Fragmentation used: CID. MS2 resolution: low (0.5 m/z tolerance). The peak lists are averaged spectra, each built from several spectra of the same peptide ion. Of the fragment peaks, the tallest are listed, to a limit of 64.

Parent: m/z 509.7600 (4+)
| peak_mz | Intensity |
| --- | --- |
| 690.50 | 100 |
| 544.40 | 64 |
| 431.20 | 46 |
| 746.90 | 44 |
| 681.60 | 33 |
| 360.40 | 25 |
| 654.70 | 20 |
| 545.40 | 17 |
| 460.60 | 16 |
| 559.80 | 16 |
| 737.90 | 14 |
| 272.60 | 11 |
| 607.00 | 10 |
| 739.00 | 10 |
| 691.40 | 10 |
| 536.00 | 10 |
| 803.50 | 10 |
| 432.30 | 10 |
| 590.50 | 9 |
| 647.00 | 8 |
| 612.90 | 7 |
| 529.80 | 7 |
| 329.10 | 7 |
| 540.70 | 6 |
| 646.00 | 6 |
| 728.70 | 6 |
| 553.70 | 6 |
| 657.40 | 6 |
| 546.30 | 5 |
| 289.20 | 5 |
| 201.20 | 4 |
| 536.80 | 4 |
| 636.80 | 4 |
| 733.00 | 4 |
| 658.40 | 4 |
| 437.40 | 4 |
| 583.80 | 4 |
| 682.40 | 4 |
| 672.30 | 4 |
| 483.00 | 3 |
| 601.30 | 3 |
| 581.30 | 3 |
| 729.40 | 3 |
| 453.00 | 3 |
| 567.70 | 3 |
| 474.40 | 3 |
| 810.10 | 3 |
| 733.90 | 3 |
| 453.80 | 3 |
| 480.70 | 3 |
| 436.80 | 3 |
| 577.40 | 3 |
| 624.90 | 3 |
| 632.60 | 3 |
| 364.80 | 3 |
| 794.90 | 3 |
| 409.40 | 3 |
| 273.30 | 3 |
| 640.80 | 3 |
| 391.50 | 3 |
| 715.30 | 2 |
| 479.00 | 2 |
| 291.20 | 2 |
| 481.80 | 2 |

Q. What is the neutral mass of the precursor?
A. The value is 2035.011 Da, the product of (m/z − 1.00728) and 4.

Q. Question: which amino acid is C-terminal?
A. Lysine, i.e. K.

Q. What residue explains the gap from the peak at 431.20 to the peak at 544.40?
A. Difference 113.20, in line with leucine or isoleucine (L/I) (residue mass 113.08).

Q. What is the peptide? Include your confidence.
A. AETDKDFDSAVEAIIAAAAK, probability 99%

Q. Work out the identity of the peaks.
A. 289.20 = y(3), 360.40 = y(4), 431.20 = y(5), 544.40 = y(6), 657.40 = y(7), 590.50 = b(11)++, 654.70 = b(12)++, 690.50 = b(13)++, 803.50 = b(15)++, 681.60 = b(13)-H2O++, 432.30 = y(5) 13C

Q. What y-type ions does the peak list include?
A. y3, y4, y5, y6 and y7.

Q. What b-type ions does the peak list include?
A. b11, b12, b13 and b15.